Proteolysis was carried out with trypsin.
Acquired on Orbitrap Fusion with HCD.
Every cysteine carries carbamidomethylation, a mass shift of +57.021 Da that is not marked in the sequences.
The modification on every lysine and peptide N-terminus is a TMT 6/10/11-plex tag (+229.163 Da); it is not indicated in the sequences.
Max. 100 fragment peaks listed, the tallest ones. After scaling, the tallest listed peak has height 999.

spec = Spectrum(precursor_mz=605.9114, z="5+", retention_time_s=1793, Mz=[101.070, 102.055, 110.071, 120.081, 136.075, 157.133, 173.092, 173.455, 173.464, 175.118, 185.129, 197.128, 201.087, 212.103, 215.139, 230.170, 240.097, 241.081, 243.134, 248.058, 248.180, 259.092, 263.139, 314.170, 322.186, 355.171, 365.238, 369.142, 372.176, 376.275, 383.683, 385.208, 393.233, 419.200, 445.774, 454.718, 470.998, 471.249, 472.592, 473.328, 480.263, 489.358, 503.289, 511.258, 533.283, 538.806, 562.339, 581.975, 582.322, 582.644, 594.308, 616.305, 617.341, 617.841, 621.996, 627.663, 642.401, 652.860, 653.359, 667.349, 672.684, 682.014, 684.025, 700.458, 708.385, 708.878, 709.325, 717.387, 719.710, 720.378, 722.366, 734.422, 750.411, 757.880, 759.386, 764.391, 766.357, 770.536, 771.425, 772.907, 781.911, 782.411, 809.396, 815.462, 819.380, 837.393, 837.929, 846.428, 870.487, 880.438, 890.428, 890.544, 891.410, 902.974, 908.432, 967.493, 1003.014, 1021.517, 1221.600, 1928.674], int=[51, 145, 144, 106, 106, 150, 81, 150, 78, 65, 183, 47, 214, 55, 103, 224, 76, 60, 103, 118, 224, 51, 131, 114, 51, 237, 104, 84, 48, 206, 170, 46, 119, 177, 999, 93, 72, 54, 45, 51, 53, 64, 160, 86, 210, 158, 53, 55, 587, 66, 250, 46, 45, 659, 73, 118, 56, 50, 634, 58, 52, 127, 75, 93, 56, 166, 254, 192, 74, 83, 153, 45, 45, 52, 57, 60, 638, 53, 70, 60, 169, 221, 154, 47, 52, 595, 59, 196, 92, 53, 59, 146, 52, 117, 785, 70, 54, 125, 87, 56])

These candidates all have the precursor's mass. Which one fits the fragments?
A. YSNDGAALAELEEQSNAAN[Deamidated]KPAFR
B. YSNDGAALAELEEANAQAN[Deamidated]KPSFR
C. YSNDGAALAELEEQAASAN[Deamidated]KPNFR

The answer is C, YSNDGAALAELEEQAASAN[Deamidated]KPNFR. In terms of matched b and y ions, the counts are 18 for A, 17 for B and 24 for C.

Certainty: firm, 99%
Fragment annotation: Q immonium 101.070, E immonium 102.055, F immonium 120.081, Y immonium 136.075, int(AL-28) 157.133, int(AE-28) 173.092, y1 175.118, int(AL) 185.129, int(AE) 201.087, int(PN) 212.103, int(EL-28) 215.139, intact tag 230.170, int(EE-18) 241.081, int(EL) 243.134, int(EE) 259.092, int(LAE) 314.170, y2 322.186, a1 365.238, int(ELE) 372.176, int(ALAE) 385.208, b1 393.233, y3-17 419.200, y5(2+) 445.774, b2 480.263, y6(2+) 503.289, y4 533.283, y7(2+) 538.806, y8(2+) 582.322, b3 594.308, y9(2+) 617.841, y10(2+) 653.359, y11-18(2+) 708.385, y11-17(2+) 708.878, y11(2+) 717.387, b5 766.357, y12-18(2+) 772.907, y12(2+) 781.911, y12(2+)+i 782.411, a6 809.396, b6-18 819.380, b6 837.393, y13(2+) 846.428, a7 880.438, b7-18 890.428, y5 890.544, b7-17 891.410, y14(2+) 902.974, b7 908.432, y15(2+) 967.493, y16(2+) 1003.014, b8 1021.517, b10 1221.600